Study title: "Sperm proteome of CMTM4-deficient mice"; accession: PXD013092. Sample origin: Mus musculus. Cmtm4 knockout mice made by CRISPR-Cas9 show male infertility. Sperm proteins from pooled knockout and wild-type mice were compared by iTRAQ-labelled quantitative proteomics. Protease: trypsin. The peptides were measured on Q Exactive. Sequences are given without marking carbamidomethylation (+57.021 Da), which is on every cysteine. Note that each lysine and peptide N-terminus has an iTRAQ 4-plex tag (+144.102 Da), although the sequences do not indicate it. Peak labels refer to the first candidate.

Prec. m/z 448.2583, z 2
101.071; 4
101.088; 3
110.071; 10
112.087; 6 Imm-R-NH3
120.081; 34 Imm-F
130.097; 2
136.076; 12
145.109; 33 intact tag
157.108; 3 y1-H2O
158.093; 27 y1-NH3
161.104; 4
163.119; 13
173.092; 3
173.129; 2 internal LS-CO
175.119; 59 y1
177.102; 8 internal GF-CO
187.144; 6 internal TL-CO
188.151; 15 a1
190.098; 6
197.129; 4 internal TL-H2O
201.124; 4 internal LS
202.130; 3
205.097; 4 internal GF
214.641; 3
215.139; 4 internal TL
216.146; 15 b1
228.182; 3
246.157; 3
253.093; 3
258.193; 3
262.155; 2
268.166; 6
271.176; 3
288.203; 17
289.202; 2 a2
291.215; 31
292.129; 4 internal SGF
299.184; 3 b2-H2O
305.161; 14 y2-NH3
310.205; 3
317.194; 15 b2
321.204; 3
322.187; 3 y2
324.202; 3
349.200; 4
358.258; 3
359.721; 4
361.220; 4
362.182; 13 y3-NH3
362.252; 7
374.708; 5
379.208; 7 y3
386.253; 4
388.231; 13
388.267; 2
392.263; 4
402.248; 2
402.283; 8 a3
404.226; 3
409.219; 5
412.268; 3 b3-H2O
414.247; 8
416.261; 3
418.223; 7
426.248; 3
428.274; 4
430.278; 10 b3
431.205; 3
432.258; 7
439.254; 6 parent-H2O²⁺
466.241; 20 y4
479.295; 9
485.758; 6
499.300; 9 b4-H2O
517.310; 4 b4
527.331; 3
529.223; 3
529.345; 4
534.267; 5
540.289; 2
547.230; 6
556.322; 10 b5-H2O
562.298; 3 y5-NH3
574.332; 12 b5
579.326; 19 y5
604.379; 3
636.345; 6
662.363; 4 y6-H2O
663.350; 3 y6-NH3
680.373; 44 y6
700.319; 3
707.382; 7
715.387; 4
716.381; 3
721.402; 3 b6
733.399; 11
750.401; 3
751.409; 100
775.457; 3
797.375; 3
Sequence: ATLSGFR
How sure: 0.99
Modifications: only the fixed ones
Elemental formula: C37[13C]3H66N11[15N]O11
Calculated monoisotopic mass: 894.5045 Da
Mass error: -2.7 ppm
Intensity explained: 51%
Bonds covered: 6 of 6
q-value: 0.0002
Protein: Beta-galactoside alpha-2,6-sialyltransferase 1 (St6gal1, Q64685)
Position in protein: 393-399
Species: Mus musculus